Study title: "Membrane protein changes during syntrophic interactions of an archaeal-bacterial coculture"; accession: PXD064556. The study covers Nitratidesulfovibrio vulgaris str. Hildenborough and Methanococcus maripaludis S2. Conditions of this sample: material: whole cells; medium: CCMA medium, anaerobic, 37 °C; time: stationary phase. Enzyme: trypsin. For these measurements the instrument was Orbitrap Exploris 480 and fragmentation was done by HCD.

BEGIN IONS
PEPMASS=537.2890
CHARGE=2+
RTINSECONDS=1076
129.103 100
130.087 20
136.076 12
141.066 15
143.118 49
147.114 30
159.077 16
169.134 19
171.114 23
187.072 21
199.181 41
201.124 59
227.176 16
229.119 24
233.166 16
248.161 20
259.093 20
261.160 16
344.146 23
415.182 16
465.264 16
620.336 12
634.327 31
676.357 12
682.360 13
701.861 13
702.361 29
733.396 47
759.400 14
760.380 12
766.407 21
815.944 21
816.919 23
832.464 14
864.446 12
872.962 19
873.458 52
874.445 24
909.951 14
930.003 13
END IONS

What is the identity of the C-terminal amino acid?
K, that is, lysine.

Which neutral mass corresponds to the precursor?
The m/z less the proton mass (1.00728), all multiplied by 2, is 1072.563 Da.

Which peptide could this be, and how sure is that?
SGPVVVAEGMK
Probability: 99%
Other contenders: -

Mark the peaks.
129.103 -> y1-H2O | 733.396 -> y7 | 634.327 -> y6 | 147.114 -> y1 | 130.087 -> y1-NH3 | 465.264 -> y9^2 | 832.464 -> y8

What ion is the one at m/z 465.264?
The peak at m/z 465.264 is assigned to y9^2, which represents the last 9 residues (PVVVAEGMK), charge 2+.

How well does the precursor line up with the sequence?
+4.4 ppm, based on a calculated m/z of 537.2866.

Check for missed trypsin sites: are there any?
None present.

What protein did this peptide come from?
A-type ATP synthase subunit A (atpA, Q6LYE7, Methanococcus maripaludis), residues 10 to 20.